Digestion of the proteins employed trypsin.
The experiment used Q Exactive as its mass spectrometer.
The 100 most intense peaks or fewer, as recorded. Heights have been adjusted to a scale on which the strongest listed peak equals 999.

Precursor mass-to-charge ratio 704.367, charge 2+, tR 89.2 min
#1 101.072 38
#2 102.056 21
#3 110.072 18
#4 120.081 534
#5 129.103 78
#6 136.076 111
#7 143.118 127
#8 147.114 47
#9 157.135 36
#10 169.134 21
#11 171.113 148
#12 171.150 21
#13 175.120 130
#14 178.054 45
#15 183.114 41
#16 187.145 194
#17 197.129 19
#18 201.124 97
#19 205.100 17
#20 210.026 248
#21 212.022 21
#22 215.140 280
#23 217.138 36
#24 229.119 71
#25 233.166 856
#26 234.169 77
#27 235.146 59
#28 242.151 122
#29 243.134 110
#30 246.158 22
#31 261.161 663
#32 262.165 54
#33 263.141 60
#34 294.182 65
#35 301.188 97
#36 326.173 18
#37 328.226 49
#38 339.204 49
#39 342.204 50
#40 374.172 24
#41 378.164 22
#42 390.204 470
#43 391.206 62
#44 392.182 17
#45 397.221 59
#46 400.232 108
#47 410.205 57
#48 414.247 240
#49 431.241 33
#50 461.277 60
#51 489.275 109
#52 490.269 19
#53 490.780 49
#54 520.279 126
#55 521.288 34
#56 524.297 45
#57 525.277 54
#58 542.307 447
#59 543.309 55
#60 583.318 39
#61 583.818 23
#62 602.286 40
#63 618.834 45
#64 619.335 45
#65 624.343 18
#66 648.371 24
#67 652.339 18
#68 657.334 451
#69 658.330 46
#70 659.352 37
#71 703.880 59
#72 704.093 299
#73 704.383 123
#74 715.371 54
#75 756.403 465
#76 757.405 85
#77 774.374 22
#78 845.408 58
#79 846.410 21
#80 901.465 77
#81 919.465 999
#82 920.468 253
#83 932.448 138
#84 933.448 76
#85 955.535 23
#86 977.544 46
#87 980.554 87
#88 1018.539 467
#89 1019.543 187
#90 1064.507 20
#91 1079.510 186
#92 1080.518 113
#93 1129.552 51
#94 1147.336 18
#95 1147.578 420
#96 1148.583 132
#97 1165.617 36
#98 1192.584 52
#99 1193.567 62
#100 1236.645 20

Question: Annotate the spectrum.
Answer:
mz,ion
175.12,y1 +R
246.16,y2 +A
414.25,y4 +PA
542.31,y5 +Q
657.33,y6 +D
756.40,y7 +V
919.47,y8 +Y
1018.54,y9 +V
1147.58,y10 +E
261.16,b2 +FL
390.20,b3 +E
489.28,b4 +V
652.34,b5 +Y
397.22,y4-NH3
525.28,y5-NH3
233.17,a2
461.28,a4
624.34,a5
201.12,int(EV-CO)
229.12,int(EV)
235.15,int(VY-CO)
243.13,int(LE)
263.14,int(VY)
342.20,int(LEV)
374.17,int(EVY-H2O)
392.18,int(EVY)
101.07,immonium Q
102.06,immonium E
120.08,immonium F
136.08,immonium Y
234.17,a2 M+1
262.17,b2 M+1
391.21,b3 M+1
543.31,y5 M+1
757.41,y7 M+1
920.47,y8 M+1
1019.54,y9 M+1
1148.58,y10 M+1

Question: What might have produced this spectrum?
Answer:
1) FLEVYVDQPAAR	0.99
Further peaks fit a co-eluting peptide: TLIFSADEVAANR (2+), giving b2 215.14, b3 328.23, y4 431.24, y6 659.35, y7 774.37, y9 932.45, y10 1079.51